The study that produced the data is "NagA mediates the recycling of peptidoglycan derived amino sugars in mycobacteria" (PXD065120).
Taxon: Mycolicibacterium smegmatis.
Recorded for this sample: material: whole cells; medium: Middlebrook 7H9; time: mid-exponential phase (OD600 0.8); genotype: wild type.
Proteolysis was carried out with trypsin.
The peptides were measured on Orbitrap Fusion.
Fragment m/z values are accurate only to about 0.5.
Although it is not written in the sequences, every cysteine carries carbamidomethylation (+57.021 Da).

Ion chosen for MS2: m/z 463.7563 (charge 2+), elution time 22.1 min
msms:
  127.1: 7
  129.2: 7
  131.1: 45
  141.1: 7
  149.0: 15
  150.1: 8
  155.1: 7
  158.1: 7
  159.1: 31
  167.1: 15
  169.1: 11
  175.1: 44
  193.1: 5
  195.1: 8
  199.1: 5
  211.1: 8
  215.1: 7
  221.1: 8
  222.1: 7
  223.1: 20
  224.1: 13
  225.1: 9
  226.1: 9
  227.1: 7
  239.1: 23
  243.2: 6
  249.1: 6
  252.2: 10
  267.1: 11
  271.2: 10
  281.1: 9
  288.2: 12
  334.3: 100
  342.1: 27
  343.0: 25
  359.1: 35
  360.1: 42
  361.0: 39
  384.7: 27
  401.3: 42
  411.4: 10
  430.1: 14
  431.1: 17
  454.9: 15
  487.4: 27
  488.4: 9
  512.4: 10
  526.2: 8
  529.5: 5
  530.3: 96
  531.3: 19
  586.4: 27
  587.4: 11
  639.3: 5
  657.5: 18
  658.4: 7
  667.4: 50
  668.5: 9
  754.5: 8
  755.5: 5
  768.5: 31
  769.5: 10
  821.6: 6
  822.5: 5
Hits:
* SATHELIR - confident
PTMs: none
Elemental formula: C39H67N13O13
Theoretical neutral mass: 925.4981 Da
Share of listed intensity explained: 51%
Backbone bonds with an ion: 6 of 7
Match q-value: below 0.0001
Source protein: Flavin-dependent thymidylate synthase (thyX, A0QVT0)
Position in protein: 88-95
Order not fixed by the main ion series: S1-A2
Peak identities: 334.3 y5++, 530.3 y4, 667.4 y5, 131.1 a2, 175.1 y1, 401.3 y3, 768.5 y6, 159.1 b2, 384.7 y6++, 531.3 y4 isotope, 454.9 precursor-H2O++, 288.2 y2, 512.4 y4-H2O, 769.5 y6 isotope, 271.2 y2-NH3, 668.5 y5 isotope, 526.2 b5, 141.1 b2-H2O, 158.1 y1-NH3, 821.6 y7-H2O, 199.1 b4++, 639.3 b6